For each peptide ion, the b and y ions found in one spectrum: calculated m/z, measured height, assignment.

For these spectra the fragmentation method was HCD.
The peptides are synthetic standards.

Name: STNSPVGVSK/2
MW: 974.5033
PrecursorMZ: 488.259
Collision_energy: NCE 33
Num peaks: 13
147.113 19 y1
189.087 33 b2
234.145 30 y2
293.682 6 y6++
303.130 9 b3
333.213 7 y3
337.198 3 y7++
390.162 6 b4
390.235 33 y4
489.303 10 y5
586.356 100 y6
673.388 39 y7
787.431 51 y8

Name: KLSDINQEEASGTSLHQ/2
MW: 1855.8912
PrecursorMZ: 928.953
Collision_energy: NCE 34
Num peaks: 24
147.076 9 y1
242.186 4 b2
284.135 41 y2
329.218 4 b3
397.219 5 y3
444.245 11 b4
484.251 6 y4
529.262 2 b9++
557.329 7 b5
564.780 1 b10++
585.299 4 y5
642.321 6 y6
671.372 3 b6
687.331 2 b13++
729.353 8 y7
799.431 2 b7
800.390 7 y8
855.918 2 b16++
928.473 100 b8
1057.516 3 b9
1058.475 5 y10
1128.553 4 b10
1215.585 2 b11
1300.576 5 y12

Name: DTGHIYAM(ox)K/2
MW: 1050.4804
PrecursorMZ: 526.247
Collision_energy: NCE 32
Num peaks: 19
147.113 46 y1
217.082 18 b2
294.148 29 y2
344.158 1 b6++
365.185 29 y3
379.677 7 b7++
389.699 67 y6++
411.162 100 b4
418.210 77 y7++
453.195 1 b8++
468.734 63 y8++
524.246 64 b5
528.249 71 y4
641.333 62 y5
687.310 32 b6
758.347 58 b7
778.392 11 y6
835.413 26 y7
905.382 14 b8

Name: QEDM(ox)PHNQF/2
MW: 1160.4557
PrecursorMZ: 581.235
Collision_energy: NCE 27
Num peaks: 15
166.086 31 y1
258.108 15 b2
294.145 10 y2
373.135 9 b3
408.188 8 y3
434.666 15 b7++
452.685 7 y7++
498.696 13 b8++
545.247 10 y4
642.299 100 y5
754.282 4 b6
789.335 7 y6
868.325 11 b7
904.362 44 y7
1033.404 13 y8

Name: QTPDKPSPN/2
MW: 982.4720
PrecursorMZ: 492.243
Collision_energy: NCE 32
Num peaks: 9
133.061 2 y1
230.114 68 y2
317.146 3 y3
377.690 87 y7++
414.198 30 y4
428.214 6 y8++
542.293 10 y5
657.320 11 y6
754.373 100 y7

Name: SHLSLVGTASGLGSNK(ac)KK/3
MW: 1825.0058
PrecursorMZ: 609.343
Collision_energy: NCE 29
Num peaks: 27
147.113 23 y1
225.098 93 b2
338.182 35 b3
352.208 13 y6++
398.222 5 b8++
408.751 5 y7++
425.214 6 b4
437.261 14 y8++
480.777 26 y9++
516.296 14 y10++
538.298 14 b5
595.330 22 y12++
637.367 23 b6
644.865 38 y13++
646.388 7 y5
694.388 6 b7
701.407 7 y14++
703.410 69 y6
744.923 75 y15++
795.436 7 b8
801.465 100 y16++
816.494 12 y7
873.515 25 y8
960.547 42 y9
1010.527 16 b11
1031.584 13 y10
1189.654 8 y12